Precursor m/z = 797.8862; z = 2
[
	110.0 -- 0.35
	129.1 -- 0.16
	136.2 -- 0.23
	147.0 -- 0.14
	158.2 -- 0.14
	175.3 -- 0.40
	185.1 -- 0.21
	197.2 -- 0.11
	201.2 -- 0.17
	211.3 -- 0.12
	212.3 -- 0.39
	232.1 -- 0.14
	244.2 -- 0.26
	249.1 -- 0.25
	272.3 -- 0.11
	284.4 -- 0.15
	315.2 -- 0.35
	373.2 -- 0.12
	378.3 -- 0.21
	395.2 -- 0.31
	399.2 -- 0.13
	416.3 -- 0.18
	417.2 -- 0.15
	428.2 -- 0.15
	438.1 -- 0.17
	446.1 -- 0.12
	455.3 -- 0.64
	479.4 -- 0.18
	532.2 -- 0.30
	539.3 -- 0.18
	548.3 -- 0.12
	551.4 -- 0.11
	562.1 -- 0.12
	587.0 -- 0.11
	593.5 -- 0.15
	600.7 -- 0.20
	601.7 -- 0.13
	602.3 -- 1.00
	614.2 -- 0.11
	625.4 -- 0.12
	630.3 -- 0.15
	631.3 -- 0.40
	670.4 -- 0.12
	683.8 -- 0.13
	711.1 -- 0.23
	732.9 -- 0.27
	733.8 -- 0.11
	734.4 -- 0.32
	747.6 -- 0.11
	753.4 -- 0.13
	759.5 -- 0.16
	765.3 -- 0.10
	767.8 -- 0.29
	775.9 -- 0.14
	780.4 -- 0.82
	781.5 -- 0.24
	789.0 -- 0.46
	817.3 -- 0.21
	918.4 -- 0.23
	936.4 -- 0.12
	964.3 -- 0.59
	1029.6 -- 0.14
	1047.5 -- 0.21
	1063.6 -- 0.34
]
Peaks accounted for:
175.3 y1 +R
232.1 y2 +G
395.2 y3 +Y
532.2 y4 +H
631.3 y5 +V
817.3 y7 +GE
918.4 y8 +T
1047.5 y9 +E
602.3 y10++ +R
548.3 b4
964.3 b8
1063.6 b9 +V
614.2 y5-NH3
249.1 a2
789.0 parent-H2O++
110.0 H immonium
136.2 Y immonium
Putative peptide: IYDRETGEVHYGR - 0.99
Modified residues: none; Chemical formula: C69H103N21O23; Error: +2.7 ppm

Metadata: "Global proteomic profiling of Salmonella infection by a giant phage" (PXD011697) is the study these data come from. The sample originates from Salmonella phage SPN3US. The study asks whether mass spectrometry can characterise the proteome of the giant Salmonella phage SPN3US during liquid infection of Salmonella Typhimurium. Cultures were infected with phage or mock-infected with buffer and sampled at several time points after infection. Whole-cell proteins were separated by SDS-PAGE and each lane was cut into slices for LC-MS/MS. Recorded for this sample: material: cells; medium: M9CA medium with glucose. Digestion: trypsin. Acquisition instrument: Orbitrap Fusion Lumos. Fragments were measured at unit resolution, so match them within 0.5 m/z.